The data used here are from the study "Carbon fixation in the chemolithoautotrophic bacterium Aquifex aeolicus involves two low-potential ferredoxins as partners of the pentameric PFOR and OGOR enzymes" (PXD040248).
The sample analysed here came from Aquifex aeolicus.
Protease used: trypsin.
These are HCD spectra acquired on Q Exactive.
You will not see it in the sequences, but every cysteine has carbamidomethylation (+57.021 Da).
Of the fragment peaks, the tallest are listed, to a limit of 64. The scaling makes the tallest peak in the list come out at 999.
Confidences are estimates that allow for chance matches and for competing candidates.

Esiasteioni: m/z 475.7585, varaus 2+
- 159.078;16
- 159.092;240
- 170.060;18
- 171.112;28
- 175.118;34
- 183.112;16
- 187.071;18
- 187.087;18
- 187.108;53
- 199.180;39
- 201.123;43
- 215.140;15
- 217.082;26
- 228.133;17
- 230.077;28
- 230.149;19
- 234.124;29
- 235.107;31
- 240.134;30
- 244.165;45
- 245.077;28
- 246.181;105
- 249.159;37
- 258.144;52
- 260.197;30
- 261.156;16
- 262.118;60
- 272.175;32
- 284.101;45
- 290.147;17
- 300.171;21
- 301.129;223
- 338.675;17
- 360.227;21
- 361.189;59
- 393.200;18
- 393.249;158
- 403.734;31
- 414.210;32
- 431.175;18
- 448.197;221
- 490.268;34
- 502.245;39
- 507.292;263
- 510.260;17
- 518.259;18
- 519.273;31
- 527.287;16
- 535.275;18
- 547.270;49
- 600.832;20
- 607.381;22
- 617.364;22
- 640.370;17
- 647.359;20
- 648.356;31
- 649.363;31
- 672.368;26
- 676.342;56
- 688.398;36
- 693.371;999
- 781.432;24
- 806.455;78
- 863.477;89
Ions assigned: {"y2": 246.181, "y3": 393.249, "y4": 507.292, "y5": 693.371, "y6": 806.455, "y6 2+": 403.734, "y7": 863.477, "b3": 258.144, "y4-NH3": 490.268, "y5-NH3": 676.342, "y5-NH3 2+": 338.675, "b3-H2O": 240.134, "a3": 230.149, "int. GI": 171.112, "int. NF-CO": 234.124, "int. NF": 262.118, "int. IW-CO": 272.175, "int. IW": 300.171, "int. WN": 301.129, "int. NFV": 361.189, "int. IWN": 414.210, "int. WNF": 448.197, "int. WNFV": 547.270, "Imm-W": 159.092}
Candidates:
  SGIWNFVK, 0.99
Mods: none
Elemental formula: C46H67N11O11
Theoretical neutral mass: 949.5022 Da
Error: +0.3 ppm
Matched intensity: 74%
Cleavages seen: 6 of 7
Observed mass: 949.502 Da
Termini: one end was not made by the enzyme
Stretches of unproven order: V7-K8